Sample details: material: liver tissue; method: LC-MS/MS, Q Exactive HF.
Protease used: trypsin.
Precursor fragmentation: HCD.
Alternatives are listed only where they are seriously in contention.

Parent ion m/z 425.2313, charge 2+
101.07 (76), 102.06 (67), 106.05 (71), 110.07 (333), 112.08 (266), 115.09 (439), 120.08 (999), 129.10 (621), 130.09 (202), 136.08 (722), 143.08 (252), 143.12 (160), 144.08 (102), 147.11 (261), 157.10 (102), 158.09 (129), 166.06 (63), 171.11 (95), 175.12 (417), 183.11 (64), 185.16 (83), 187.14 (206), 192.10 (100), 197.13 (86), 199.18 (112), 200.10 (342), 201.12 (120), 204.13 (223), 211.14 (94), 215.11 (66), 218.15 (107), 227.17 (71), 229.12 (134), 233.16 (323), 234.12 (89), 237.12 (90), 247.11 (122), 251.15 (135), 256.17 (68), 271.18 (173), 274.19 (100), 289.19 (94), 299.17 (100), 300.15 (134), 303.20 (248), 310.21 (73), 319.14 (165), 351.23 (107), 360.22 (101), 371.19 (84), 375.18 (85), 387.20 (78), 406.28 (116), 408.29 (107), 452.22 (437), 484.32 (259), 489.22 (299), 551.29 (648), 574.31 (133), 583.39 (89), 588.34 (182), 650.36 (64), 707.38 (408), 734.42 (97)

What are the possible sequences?
- [+43.0058]-VGVVGYGR - near certain, 98%

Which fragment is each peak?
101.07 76 ?
102.06 67 ?
106.05 71 ?
110.07 333 ?
112.08 266 ?
115.09 439 a1
120.08 999 ?
129.10 621 ?
130.09 202 ?
136.08 722 Y immonium
143.08 252 b1
143.12 160 ?
144.08 102 ?
147.11 261 ?
157.10 102 ?
158.09 129 y1-17
166.06 63 ?
171.11 95 ?
175.12 417 y1
183.11 64 ?
185.16 83 ?
187.14 206 ?
192.10 100 ?
197.13 86 ?
199.18 112 ?
200.10 342 b2
201.12 120 ?
204.13 223 ?
211.14 94 ?
215.11 66 y2-17
218.15 107 ?
227.17 71 ?
229.12 134 ?
233.16 323 ?
234.12 89 ?
237.12 90 ?
247.11 122 ?
251.15 135 ?
256.17 68 int(GVV)
271.18 173 a3
274.19 100 ?
289.19 94 ?
299.17 100 b3
300.15 134 ?
303.20 248 ?
310.21 73 ?
319.14 165 ?
351.23 107 ?
360.22 101 ?
371.19 84 ?
375.18 85 ?
387.20 78 ?
406.28 116 ?
408.29 107 ?
452.22 437 y4
484.32 259 ?
489.22 299 ?
551.29 648 y5
574.31 133 ?
583.39 89 ?
588.34 182 ?
650.36 64 y6
707.38 408 y7
734.42 97 ?

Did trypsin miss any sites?
None were missed.